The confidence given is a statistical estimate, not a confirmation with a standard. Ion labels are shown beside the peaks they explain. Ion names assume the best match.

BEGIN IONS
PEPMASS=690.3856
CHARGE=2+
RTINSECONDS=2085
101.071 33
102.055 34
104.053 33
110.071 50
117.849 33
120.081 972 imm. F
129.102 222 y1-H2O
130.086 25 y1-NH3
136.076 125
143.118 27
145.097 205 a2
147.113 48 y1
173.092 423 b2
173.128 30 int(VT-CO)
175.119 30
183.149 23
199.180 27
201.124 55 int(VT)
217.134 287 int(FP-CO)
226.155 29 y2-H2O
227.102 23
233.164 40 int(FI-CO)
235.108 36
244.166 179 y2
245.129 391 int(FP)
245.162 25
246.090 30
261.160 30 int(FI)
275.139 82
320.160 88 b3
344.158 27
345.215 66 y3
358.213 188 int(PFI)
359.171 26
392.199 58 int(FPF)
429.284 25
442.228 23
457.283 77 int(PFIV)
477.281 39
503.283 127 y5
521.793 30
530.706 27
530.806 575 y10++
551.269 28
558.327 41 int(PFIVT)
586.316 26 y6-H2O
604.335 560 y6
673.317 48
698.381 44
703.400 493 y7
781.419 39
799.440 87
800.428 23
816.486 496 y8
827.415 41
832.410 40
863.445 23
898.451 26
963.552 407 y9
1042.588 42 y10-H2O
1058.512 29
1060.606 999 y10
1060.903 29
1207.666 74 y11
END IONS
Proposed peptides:
- TAFPFIVTGTTPK - 0.99
Modified residues: none; Share of listed intensity explained: 85%; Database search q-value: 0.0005; Taxon: Methanococcus maripaludis; Measured neutral mass: 1378.757 Da; Cleavage: one end was not made by the enzyme; Order not shown by the fragments: T1-A2, G9-T10

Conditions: The study covers Nitratidesulfovibrio vulgaris str. Hildenborough and Methanococcus maripaludis S2. Protease for the digest: trypsin. Measured on Orbitrap Exploris 480 (HCD).